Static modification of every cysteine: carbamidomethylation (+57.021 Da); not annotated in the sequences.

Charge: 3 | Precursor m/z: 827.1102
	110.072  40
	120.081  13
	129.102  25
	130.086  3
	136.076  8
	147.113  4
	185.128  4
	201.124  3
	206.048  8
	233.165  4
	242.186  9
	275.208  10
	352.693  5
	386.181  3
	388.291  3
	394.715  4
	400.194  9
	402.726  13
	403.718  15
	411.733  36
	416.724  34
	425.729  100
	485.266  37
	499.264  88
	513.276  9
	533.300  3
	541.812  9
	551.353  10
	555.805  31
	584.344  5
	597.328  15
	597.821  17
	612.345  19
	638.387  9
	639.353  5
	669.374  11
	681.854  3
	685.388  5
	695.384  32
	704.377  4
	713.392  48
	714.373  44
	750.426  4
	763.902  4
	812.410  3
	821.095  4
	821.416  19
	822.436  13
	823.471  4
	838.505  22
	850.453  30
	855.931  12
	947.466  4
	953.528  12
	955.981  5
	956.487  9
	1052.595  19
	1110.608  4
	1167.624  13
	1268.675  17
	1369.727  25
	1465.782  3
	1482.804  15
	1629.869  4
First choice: GRGELVTHFLTTDVDSLSYLKK (0.99)
Mods: none
Elemental formula: C111H179N29O35
Precursor mass error: -1.2 ppm
Share of listed intensity explained: 80%
Protein: Transport and Golgi organization protein 2 homolog (TANGO2, Q6ICL3)
Taxon: Homo sapiens
Precursor neutral mass: 2478.309 Da
Residues the ladder does not order: G1-E4, S16-L17
Peaks accounted for: imm(H) = 110.072, imm(F) = 120.081, y(1)-H2O = 129.102, y(1)-NH3 = 130.086, imm(Y) = 136.076, y(1) = 147.113, internal-VT = 201.124, internal-LK = 242.186, y(2) = 275.208, internal-THF = 386.181, y(3) = 388.291, b(4) = 400.194, b(8)-H2O 2+ = 416.724, b(8) 2+ = 425.729, b(9) 2+ = 499.264, b(5) = 513.276, y(4) = 551.353, b(10) 2+ = 555.805, b(11)-H2O 2+ = 597.328, b(11)-NH3 2+ = 597.821, b(6) = 612.345, y(5) = 638.387, b(7)-H2O = 695.384, b(7) = 713.392, b(13) 2+ = 714.373, b(14) 2+ = 763.902, b(15)-H2O 2+ = 812.410, b(15) 2+ = 821.416, y(7) = 838.505, b(8) = 850.453, b(16)-H2O 2+ = 855.931, y(8) = 953.528, b(18)-H2O 2+ = 955.981, b(18)-H2O 2+ 13C = 956.487, y(9) = 1052.595, b(10) = 1110.608, y(10) = 1167.624, y(11) = 1268.675, y(12) = 1369.727, y(13)-NH3 = 1465.782, y(13) = 1482.804, y(14) = 1629.869

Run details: Species: Homo sapiens. Digestion enzyme: trypsin. Precursors were fragmented using HCD.